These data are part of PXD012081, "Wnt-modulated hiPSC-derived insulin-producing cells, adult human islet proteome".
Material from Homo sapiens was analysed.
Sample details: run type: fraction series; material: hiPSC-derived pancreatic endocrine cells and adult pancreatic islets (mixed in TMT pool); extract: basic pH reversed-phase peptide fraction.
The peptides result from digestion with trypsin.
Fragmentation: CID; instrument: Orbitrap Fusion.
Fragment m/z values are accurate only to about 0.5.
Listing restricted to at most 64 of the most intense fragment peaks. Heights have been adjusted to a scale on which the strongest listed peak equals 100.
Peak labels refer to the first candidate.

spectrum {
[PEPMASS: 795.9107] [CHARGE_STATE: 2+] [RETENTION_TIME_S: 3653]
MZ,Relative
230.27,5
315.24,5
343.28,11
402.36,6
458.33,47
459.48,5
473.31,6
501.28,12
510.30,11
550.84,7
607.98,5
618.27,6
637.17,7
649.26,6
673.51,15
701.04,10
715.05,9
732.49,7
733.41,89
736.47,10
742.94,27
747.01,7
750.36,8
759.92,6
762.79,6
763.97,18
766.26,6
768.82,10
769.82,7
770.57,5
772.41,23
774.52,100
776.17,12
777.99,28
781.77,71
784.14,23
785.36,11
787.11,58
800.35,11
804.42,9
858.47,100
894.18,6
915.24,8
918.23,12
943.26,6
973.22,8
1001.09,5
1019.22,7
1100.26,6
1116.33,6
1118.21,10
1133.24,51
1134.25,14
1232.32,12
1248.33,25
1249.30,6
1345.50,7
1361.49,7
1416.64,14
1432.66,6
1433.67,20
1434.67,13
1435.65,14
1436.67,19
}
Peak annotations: 473.31 = y4+; 673.51 = y6+ +TV; 858.47 = y8+ +AN; 973.22 = y9+ +D; 1133.24 = y10+ +C[Carbamidomethyl]; 1248.33 = y11+ +D; 343.28 = b1+ +[TMT6plex]-L; 458.33 = b2+ +D; 618.27 = b3+ +C[Carbamidomethyl]; 733.41 = b4+ +D; 804.42 = b5+ +A; 918.23 = b6+ +N; 1019.22 = b7+ +T; 1118.21 = b8+ +V; 1232.32 = b9+ +N; 1345.50 = b10+ +L; 1416.64 = b11+ +A; 1116.33 = y10-NH3+; 715.05 = b4-H2O+; 315.24 = a1+; 776.17 = a5+; 459.48 = b2+ isotope; 1134.25 = y10+ isotope; 1249.30 = y11+ isotope
Peptide: [TMT6plex]-LDC[Carbamidomethyl]DANTVNLAR
Assignment confidence: confident
Modified residues: a TMT 6/10/11-plex tag on the N-terminus and carbamidomethylation on C3
Matched intensity: 44%
Bonds covered: 11 of 11
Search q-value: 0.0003
Source protein: E3 ubiquitin-protein ligase RNF146 (RNF146, Q9NTX7)
Position in protein: 183-194
Measured neutral mass: 1589.807 Da